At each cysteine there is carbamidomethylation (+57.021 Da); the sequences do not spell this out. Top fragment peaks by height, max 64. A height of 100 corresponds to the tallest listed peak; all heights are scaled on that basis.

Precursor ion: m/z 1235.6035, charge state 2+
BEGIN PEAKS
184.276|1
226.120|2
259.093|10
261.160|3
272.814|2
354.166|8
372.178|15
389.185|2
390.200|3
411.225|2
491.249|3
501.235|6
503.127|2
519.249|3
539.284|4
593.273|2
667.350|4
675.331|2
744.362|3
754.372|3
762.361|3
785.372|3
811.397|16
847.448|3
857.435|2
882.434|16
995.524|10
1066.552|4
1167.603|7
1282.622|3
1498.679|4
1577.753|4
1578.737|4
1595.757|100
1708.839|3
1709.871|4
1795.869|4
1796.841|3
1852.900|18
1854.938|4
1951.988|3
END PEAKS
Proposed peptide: EELFVGSLPSEDTALAGSQGATYK
Certainty: 99%
Mods: none
Chemical formula: C108H168N26O40
Intensity explained: 91%
Backbone bonds with an ion: 18 of 23
Taxon: Mus musculus
Neutral mass: 2469.192 Da
Interpreted peaks:
b2	259.093
int. LF	261.160
b3-H2O	354.166
b3	372.178
int. ELF	390.200
y3	411.225
a4	491.249
b4-H2O	501.235
b4	519.249
y5	539.284
y6	667.350
b6	675.331
b7-H2O	744.362
y7	754.372
b7	762.361
y8	811.397
b8-H2O	857.435
y9	882.434
y10	995.524
y11	1066.552
y12	1167.603
y13	1282.622
y15	1498.679
y16-H2O	1577.753
y16-NH3	1578.737
y16	1595.757
y17	1708.839
y18	1795.869
y19	1852.900
y20	1951.988

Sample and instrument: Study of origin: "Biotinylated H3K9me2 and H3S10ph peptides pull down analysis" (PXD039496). Source species: Mus musculus. The sample: strain: EGFP-SSC cell line; material: spermatogonial stem cell lysate; treatment: H3S10ph peptide bait; time: 48 h differentiation co-culture; extract: biotin-streptavidin peptide pull-down, on-bead digest. Proteolysis was carried out with trypsin. Note that the instrument was Orbitrap Fusion Lumos. Charge deconvolution was applied to those fragments whose charge was readable.